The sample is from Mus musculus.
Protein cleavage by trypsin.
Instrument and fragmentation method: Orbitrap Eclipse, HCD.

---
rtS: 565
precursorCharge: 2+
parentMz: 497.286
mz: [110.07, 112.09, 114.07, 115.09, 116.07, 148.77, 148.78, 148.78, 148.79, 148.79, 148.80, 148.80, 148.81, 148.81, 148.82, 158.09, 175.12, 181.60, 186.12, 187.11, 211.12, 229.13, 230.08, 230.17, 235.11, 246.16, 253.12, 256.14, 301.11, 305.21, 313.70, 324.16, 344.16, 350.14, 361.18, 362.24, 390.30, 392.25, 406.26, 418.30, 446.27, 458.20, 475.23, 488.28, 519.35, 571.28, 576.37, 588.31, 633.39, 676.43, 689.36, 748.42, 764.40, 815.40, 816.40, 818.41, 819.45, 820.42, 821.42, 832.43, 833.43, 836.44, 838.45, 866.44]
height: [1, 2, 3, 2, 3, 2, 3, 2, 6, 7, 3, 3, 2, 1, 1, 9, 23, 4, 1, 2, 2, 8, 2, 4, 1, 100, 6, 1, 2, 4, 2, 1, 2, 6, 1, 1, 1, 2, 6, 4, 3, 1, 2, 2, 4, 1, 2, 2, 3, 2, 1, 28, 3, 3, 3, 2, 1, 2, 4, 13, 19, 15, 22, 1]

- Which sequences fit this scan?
  #1 [TMTpro]-TLGGDAR, probability 99%

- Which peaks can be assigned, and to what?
  246.16 -> y2 | 748.42 -> b5 | 175.12 -> y1 | 158.09 -> y1-17 | 229.13 -> y2-17 | 406.26 -> b1 | 305.21 -> cleaved tag | 519.35 -> b2 | 633.39 -> b4 | 488.28 -> precursor-18^2+ | 576.37 -> b3 | 588.31 -> y6 | 301.11 -> internal GGDA | 344.16 -> y3-17 | 475.23 -> y5 | 112.09 -> immonium R-17 | 230.08 -> internal GGD | 458.20 -> y5-17 | 819.45 -> b6 | 361.18 -> y3 | 571.28 -> y6-17